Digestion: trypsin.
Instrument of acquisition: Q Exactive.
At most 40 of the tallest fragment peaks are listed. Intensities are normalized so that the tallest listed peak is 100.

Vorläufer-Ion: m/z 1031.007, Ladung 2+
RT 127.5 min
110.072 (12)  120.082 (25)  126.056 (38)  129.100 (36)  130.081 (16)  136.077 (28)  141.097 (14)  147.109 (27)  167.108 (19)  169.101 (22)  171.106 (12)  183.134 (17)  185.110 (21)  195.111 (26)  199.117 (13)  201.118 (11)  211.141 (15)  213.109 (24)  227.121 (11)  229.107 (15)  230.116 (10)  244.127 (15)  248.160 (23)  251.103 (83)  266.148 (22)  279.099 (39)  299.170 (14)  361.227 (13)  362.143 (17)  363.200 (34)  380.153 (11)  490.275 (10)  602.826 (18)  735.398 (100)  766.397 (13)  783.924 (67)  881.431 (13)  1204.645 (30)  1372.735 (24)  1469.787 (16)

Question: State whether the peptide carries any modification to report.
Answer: Modifications to report: none.

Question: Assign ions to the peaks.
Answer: 248.16 is y2, 766.40 is y6, 881.43 is y7, 1204.65 is y10, 602.83 is y10^2, 1372.74 is y12, 1469.79 is y13, 735.40 is y13^2, 783.92 is y14^2, 279.10 is b2, 129.10 is y1-H2O, 251.10 is a2, 195.11 is int PP, 266.15 is int PPA, 363.20 is int PPPA, 120.08 is imm. F, 136.08 is imm. Y

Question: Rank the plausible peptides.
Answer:
- DYTDPPPAPLIDFEELTK, probability 0.99

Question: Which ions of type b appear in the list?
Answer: b2.

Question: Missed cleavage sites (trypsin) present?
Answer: Zero missed sites.

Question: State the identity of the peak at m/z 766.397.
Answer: mz=766.397; ion=y6; description=the last 6 residues (FEELTK), charge 1+